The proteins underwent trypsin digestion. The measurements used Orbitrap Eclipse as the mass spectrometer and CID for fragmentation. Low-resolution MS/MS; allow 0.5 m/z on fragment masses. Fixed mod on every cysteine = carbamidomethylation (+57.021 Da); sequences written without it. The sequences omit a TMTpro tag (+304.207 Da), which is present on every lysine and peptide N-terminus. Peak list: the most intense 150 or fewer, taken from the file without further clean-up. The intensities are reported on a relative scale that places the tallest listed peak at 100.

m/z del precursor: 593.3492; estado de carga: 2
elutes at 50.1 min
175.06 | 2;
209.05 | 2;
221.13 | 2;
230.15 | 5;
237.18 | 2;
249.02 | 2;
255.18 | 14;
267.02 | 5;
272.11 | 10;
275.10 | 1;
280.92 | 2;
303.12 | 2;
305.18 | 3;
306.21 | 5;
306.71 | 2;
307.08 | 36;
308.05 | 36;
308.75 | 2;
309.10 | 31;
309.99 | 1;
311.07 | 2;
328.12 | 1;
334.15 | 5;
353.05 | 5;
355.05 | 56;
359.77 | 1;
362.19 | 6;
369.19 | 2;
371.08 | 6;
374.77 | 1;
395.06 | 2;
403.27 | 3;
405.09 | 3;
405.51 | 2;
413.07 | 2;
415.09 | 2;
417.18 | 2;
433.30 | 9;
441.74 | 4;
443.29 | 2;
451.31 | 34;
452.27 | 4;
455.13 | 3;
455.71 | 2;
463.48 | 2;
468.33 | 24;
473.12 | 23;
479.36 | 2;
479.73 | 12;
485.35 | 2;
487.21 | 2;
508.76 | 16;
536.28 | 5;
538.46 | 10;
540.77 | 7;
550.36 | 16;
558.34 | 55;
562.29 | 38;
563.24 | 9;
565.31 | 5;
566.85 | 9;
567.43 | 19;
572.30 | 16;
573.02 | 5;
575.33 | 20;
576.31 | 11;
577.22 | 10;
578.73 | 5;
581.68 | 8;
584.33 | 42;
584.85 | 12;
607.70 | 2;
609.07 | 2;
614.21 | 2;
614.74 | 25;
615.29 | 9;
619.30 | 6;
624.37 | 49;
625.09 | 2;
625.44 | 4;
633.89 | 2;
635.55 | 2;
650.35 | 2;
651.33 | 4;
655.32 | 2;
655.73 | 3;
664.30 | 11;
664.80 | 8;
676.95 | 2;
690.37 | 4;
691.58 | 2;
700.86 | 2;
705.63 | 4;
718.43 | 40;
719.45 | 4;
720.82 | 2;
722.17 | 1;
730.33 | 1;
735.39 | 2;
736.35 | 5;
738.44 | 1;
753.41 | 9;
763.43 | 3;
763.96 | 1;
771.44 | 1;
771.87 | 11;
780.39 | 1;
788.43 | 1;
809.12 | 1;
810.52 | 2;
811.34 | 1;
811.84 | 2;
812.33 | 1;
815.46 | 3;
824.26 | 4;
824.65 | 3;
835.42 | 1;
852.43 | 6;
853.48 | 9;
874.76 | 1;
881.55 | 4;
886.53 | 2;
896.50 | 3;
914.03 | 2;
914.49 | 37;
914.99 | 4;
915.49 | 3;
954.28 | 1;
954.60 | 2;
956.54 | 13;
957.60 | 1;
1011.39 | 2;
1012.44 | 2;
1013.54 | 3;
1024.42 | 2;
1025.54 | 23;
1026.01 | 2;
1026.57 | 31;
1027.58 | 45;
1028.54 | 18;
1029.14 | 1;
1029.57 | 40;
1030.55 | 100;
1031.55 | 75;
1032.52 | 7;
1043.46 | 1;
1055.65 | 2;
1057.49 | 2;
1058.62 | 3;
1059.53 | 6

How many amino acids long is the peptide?
Residue count: 9.

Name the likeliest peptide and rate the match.
GAEGVPVPR, 0.99

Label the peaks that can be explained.
y1 175.06, y2-NH3 255.18, y2 272.11, a1 334.15, b1 362.19, b2 433.30, y4-NH3 451.31, y4-NH3 isotope 452.27, y4 468.33, y5-NH3 550.36, b3 562.29, b3 isotope 563.24, y5 567.43, prec-H2O++ 584.33, b4 619.30, y6 624.37, a5 690.37, b5 718.43, b5 isotope 719.45, y7 753.41, b6 815.46, a7 886.53, b7-H2O 896.50, b7 914.49

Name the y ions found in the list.
y1, y2, y4, y5, y6 and y7.

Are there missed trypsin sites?
No, none.

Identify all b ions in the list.
b1, b2, b3, b4, b5, b6 and b7.